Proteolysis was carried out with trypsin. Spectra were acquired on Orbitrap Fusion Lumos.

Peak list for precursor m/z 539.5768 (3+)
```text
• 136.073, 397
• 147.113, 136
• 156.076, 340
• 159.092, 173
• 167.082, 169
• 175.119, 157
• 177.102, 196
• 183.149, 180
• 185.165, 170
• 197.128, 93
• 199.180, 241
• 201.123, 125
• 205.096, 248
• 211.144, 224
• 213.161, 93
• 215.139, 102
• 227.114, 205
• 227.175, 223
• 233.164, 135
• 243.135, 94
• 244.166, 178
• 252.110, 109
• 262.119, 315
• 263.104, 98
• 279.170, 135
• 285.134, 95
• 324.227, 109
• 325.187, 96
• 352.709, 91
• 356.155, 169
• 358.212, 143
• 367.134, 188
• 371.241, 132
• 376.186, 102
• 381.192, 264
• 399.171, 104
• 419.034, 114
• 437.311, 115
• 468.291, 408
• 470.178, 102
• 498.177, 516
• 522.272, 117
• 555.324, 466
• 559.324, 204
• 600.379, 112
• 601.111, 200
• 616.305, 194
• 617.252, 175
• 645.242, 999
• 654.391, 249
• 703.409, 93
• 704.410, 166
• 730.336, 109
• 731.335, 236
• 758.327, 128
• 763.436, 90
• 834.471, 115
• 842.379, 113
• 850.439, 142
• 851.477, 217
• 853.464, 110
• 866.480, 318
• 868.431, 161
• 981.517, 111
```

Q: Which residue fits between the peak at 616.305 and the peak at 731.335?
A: Gap of 115.030 observed, consistent with residue mass 115.027 for aspartate (D).

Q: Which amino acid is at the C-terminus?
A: Histidine, H.

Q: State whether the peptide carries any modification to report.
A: No, there is none to report.

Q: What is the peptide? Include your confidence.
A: HNDMFLQDFLEAH
Posterior probability: 0.99

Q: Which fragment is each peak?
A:
156.076 → y1
227.114 → y2
252.110 → b2
356.155 → y3
367.134 → b3
376.186 → internal DFL
470.178 → a4
498.177 → b4
616.305 → y5
617.252 → a5
645.242 → b5
730.336 → a6
731.335 → y6
758.327 → b6

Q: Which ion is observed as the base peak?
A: m/z 645.242 corresponds to b5, i.e. the first 5 residues (HNDMF), charge 1+.